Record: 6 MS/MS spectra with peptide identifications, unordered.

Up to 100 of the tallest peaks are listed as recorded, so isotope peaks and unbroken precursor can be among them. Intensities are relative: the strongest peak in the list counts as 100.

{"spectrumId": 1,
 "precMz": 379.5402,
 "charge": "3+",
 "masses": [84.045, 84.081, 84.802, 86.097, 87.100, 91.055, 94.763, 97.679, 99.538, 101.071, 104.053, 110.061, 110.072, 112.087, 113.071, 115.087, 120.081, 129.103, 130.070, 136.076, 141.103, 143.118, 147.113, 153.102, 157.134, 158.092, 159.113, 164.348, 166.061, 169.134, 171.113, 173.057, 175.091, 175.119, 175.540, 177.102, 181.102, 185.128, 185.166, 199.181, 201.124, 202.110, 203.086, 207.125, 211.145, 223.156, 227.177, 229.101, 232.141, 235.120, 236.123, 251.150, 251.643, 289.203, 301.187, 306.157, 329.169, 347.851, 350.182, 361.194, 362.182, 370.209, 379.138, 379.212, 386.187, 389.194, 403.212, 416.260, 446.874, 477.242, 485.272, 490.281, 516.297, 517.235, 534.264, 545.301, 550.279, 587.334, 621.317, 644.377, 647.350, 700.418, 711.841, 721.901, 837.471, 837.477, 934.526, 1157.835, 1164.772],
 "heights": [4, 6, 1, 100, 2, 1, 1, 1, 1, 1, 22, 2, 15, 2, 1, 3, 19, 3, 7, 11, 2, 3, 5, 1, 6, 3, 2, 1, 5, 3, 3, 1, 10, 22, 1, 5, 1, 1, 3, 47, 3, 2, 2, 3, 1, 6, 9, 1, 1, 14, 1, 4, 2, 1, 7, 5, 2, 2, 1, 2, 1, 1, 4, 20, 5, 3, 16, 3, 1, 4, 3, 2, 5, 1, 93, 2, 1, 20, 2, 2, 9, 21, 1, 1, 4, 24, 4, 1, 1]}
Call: MAPHLAIPMR (0.99)
Mods: none
Calculated monoisotopic mass: 1135.5994 Da
Neutral mass: 1135.599 Da
Peak annotations:
86.097: immonium L/I
87.100: immonium L/I isotope
104.053: immonium M
110.072: immonium H
112.087: immonium R-NH3
157.134: int LA-CO
158.092: y1-NH3
175.091: a2
175.119: y1
185.128: int LA
202.110: y3++
203.086: b2
207.125: int PH-CO
211.145: int IP
223.156: int HL-CO
229.101: int PM
235.120: int PH
236.123: int PH isotope
251.150: int HL
306.157: y2
386.187: y3-NH3
403.212: y3
516.297: y4
550.279: b5
587.334: y5
621.317: b6
700.418: y6
837.477: y7
934.526: y8

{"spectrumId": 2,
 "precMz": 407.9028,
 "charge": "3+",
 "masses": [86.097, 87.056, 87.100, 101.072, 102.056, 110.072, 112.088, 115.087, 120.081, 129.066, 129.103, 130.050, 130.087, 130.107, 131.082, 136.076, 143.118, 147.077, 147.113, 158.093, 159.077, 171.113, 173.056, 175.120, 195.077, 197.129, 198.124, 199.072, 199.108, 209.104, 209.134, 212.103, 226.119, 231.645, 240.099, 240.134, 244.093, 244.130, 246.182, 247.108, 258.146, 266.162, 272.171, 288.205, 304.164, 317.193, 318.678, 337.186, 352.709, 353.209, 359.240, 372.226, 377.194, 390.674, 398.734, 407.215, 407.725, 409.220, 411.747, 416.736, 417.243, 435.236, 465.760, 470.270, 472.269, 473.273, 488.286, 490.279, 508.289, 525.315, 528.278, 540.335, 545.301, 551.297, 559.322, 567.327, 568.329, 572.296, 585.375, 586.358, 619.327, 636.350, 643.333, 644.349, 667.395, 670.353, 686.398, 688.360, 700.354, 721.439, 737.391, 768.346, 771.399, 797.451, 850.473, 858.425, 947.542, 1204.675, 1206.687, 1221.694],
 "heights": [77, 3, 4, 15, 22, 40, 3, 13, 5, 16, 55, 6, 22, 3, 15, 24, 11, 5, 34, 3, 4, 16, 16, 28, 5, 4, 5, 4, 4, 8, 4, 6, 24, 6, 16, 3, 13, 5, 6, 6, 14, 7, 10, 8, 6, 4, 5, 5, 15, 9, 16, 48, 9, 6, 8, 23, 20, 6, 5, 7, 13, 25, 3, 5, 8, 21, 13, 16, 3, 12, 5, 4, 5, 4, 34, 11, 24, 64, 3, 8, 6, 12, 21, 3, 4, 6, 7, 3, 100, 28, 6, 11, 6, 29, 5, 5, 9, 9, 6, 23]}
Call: HKLEQITPQK (0.99)
Mods: none
Calculated monoisotopic mass: 1220.6877 Da
Neutral mass: 1220.687 Da
Peak annotations:
86.097: immonium L/I
87.100: immonium L/I isotope
101.072: immonium Q
102.056: immonium E
110.072: immonium H
129.103: y1-H2O
130.087: y1-NH3
130.107: y1-H2O isotope
147.113: y1
258.146: y2-NH3
266.162: b2
318.678: b5++
372.226: y3
416.736: b7-H2O++
465.760: b8-NH3++
473.273: y4
490.279: b4-H2O
508.289: b4
586.358: y5
619.327: b5-NH3
636.350: b5
947.542: b8
1221.694: precursor

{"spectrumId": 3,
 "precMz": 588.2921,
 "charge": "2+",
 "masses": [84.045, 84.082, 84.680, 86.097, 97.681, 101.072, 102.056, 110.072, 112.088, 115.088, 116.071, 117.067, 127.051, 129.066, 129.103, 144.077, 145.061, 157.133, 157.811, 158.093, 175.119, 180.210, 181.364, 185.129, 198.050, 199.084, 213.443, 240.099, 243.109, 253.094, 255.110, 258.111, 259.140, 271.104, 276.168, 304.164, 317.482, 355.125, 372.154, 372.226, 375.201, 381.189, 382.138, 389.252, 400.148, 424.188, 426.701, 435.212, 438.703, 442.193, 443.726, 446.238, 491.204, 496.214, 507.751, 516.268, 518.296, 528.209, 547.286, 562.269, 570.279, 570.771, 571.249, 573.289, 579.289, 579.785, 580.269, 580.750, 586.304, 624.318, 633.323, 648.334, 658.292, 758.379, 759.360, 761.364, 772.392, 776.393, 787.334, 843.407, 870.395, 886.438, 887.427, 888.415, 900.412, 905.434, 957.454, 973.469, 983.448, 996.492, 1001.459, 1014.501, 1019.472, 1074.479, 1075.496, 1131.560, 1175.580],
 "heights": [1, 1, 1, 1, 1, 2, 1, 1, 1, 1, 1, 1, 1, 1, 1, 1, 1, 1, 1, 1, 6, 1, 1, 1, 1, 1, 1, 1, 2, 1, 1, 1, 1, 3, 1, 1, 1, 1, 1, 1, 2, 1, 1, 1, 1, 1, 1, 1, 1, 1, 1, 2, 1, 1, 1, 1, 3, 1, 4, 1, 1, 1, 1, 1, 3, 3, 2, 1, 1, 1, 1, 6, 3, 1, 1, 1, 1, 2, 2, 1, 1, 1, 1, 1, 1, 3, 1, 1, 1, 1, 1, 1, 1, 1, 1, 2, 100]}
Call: GSQNRDEITR (0.90)
Mods: none
Calculated monoisotopic mass: 1174.5691 Da
Neutral mass: 1174.570 Da
Peak annotations:
84.045: immonium E-H2O
86.097: immonium L/I
101.072: immonium Q
102.056: immonium E
112.088: immonium R-NH3
117.067: a2
127.051: b2-H2O
145.061: b2
158.093: y1-NH3
175.119: y1
255.110: b3-H2O
259.140: y2-NH3
276.168: y2
372.226: y3-NH3
389.252: y3
443.726: y7-NH3++
507.751: y8-NH3++
516.268: y8++
518.296: y4
579.289: precursor-H2O++
579.785: precursor-NH3++
633.323: y5
658.292: b6
772.392: y6-NH3
787.334: b7
886.438: y7-NH3
900.412: b8
973.469: a9
983.448: b9-H2O
1001.459: b9
1014.501: y8-NH3
1175.580: precursor

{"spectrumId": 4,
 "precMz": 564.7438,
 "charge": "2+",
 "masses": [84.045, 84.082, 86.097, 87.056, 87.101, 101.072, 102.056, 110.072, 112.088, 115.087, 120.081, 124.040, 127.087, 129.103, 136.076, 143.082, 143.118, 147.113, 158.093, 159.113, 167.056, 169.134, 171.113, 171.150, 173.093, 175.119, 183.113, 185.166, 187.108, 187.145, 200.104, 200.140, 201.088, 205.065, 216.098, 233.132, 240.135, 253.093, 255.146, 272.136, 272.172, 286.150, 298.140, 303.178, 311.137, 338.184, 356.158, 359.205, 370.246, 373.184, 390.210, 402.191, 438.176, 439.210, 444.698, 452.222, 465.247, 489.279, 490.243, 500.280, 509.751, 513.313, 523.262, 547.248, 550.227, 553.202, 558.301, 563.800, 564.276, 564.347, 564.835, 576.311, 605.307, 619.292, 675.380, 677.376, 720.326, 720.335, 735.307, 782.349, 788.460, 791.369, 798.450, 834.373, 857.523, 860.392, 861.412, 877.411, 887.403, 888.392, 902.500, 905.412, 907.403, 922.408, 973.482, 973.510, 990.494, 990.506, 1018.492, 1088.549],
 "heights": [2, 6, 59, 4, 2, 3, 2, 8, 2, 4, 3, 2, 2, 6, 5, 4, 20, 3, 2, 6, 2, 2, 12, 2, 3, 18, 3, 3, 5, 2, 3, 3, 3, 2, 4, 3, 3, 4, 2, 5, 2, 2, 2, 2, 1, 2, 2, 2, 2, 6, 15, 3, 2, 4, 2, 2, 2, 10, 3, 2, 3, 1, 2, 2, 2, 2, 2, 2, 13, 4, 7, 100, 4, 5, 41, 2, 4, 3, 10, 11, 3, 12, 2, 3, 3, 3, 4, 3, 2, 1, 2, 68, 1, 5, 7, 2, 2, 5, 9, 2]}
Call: AAGM[Oxidation]YEMSPR (0.90)
Mods: oxidation on M4
Calculated monoisotopic mass: 1127.4740 Da
Neutral mass: 1127.473 Da
Peak annotations:
84.045: immonium E-H2O
102.056: immonium E
112.088: immonium R-NH3
115.087: a2
136.076: immonium Y
143.082: b2
158.093: y1-NH3
175.119: y1
200.104: b3
255.146: y2-NH3
272.172: y2
359.205: y3
490.243: y4
619.292: y5
782.349: y6
922.408: y8-CH4SO

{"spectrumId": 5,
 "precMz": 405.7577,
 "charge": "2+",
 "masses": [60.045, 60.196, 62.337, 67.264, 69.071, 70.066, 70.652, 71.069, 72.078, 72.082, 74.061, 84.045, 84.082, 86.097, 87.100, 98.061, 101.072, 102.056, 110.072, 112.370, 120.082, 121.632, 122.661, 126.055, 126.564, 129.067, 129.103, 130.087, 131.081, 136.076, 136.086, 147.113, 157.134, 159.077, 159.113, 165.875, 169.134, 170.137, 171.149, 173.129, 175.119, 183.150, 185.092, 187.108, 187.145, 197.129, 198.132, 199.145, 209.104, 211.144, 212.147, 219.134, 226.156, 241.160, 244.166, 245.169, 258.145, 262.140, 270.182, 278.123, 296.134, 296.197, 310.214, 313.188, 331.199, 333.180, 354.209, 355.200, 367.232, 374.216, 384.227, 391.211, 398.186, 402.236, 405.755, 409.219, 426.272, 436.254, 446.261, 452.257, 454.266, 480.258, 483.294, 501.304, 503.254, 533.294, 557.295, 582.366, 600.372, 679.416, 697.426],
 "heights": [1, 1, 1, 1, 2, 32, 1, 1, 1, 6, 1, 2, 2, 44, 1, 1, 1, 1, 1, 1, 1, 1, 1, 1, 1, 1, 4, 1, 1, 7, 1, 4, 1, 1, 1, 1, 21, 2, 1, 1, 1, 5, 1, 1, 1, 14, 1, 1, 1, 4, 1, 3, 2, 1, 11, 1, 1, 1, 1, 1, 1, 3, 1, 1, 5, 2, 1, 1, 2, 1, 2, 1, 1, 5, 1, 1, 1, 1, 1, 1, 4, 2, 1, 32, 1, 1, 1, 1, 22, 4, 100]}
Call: IPVVASPK (0.99)
Mods: none
Calculated monoisotopic mass: 809.5011 Da
Neutral mass: 809.501 Da
Peak annotations:
60.045: immonium S
70.066: immonium P
71.069: immonium P isotope
72.082: immonium V
84.082: immonium K-NH3
86.097: immonium L/I
87.100: immonium L/I isotope
129.103: y1-H2O
130.087: y1-NH3
131.081: int AS-CO
147.113: y1
159.077: int AS
169.134: int PV-CO
170.137: int PV-CO isotope
171.149: int VV-CO
183.150: a2
185.092: int SP
197.129: int PV
198.132: int PV isotope
199.145: int VV
211.144: b2
212.147: b2 isotope
226.156: y2-H2O
244.166: y2
245.169: y2 isotope
258.145: int VAS
270.182: int VVA
296.197: int PVV
310.214: b3
313.188: y3-H2O
331.199: y3
355.200: int VASP
367.232: int PVVA
384.227: y4-H2O
402.236: y4
405.755: precursor++
454.266: int PVVAS
483.294: y5-H2O
501.304: y5
582.366: y6-H2O
600.372: y6
679.416: y7-H2O
697.426: y7

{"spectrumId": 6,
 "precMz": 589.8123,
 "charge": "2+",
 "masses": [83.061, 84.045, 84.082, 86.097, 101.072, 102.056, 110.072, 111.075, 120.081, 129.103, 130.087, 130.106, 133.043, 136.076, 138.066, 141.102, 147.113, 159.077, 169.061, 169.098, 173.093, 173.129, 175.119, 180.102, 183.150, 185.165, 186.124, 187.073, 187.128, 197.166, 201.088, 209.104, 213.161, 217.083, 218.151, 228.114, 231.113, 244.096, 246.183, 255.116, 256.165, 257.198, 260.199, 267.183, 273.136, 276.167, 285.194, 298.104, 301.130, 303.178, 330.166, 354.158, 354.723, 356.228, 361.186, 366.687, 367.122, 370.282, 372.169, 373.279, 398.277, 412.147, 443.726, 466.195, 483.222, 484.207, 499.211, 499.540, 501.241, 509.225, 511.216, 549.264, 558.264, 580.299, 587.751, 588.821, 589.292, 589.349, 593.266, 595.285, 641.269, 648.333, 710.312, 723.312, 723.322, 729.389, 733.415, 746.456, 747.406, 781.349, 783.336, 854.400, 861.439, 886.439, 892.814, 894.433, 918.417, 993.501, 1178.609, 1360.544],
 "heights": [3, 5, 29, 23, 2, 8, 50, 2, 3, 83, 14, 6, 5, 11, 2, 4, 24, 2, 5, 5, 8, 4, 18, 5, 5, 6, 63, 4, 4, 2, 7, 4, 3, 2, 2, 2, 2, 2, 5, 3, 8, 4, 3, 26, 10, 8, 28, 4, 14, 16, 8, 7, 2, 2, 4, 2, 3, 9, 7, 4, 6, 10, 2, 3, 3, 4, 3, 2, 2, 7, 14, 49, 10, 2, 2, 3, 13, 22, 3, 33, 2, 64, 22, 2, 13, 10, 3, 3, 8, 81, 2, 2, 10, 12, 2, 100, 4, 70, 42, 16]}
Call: GKVIADYEQR (0.99)
Mods: none
Calculated monoisotopic mass: 1177.6091 Da
Neutral mass: 1177.610 Da
Peak annotations:
84.045: immonium E-H2O
84.082: immonium K-NH3
86.097: immonium L/I
101.072: immonium Q
102.056: immonium E
136.076: immonium Y
159.077: int AD-CO
169.098: b2-NH3
175.119: y1
185.165: int VI-CO
186.124: b2
187.073: int AD
187.128: b2 isotope
213.161: int VI
257.198: a3
267.183: b3-H2O
285.194: b3
303.178: y2
370.282: a4
398.277: b4
595.285: y4
710.312: y5
729.389: b7-H2O
747.406: b7
781.349: y6
894.433: y7
993.501: y8

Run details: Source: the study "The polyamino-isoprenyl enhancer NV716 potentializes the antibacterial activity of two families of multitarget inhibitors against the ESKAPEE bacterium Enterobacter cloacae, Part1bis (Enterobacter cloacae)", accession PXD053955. Origin (species): Enterobacter cloacae. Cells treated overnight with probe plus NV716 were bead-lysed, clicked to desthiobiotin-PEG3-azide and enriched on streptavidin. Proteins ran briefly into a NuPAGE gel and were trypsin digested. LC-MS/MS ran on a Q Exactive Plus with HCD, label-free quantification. Peptides were generated by digestion with trypsin. Measured on Q Exactive Plus. These are deconvoluted peaks, so an ion of higher charge, the precursor included, can appear at its 1+ m/z.